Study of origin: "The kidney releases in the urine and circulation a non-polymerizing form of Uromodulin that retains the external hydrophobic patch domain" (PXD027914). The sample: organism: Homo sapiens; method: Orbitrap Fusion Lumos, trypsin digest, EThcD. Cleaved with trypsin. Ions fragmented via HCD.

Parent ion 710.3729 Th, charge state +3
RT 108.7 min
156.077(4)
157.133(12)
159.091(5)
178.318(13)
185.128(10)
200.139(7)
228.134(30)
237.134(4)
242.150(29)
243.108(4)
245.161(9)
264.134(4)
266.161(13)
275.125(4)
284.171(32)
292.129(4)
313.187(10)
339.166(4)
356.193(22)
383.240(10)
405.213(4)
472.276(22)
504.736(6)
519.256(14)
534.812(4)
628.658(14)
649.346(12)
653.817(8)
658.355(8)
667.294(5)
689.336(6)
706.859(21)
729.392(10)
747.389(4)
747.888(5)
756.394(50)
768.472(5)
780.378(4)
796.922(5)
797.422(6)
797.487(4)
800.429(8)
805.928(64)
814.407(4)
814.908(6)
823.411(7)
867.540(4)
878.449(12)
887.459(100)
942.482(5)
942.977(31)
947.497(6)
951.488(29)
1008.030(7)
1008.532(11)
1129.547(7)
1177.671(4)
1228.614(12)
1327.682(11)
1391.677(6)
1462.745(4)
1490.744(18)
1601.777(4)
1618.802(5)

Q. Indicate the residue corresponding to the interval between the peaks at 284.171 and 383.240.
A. The peaks are 99.069 apart, matching valine (V) with residue mass 99.068.

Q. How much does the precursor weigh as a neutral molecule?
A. 2128.097 Da. Working: subtract the proton mass 1.00728 from the m/z, then multiply by 3.

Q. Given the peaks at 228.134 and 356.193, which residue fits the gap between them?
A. Gap of 128.059 observed, consistent with residue mass 128.059 for glutamine (Q).

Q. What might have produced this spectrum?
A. [Carbamyl]-ALQYVVDNDRDSLTIVHK
Est. probability: 0.85

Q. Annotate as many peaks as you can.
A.
284.171,y2
383.240,y3
797.487,y7
534.812,y9(2+)
649.346,y11(2+)
706.859,y12(2+)
756.394,y13(2+)
805.928,y14(2+)
887.459,y15(2+)
951.488,y16(2+)
1008.030,y17(2+)
228.134,b2
356.193,b3
519.256,b4
266.161,y2-18
747.389,y13-18(2+)
747.888,y13-17(2+)
796.922,y14-18(2+)
797.422,y14-17(2+)
878.449,y15-18(2+)
942.482,y16-18(2+)
942.977,y16-17(2+)
339.166,b3-17
814.407,b7-18
200.139,a2
237.134,int VH
242.150,int LQ
264.134,int QY-28
292.129,int QY
405.213,int LQY
1008.532,y17(2+) iso1

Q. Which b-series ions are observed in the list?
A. b2, b3 and b4.

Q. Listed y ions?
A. y2, y3, y7, y9, y11, y12, y13, y14, y15, y16 and y17.

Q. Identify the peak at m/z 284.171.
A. Ion: y2. m/z: 284.171. Corresponds to the last 2 residues (HK), charge 1+.

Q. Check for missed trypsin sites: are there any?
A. 1 missed, following R10.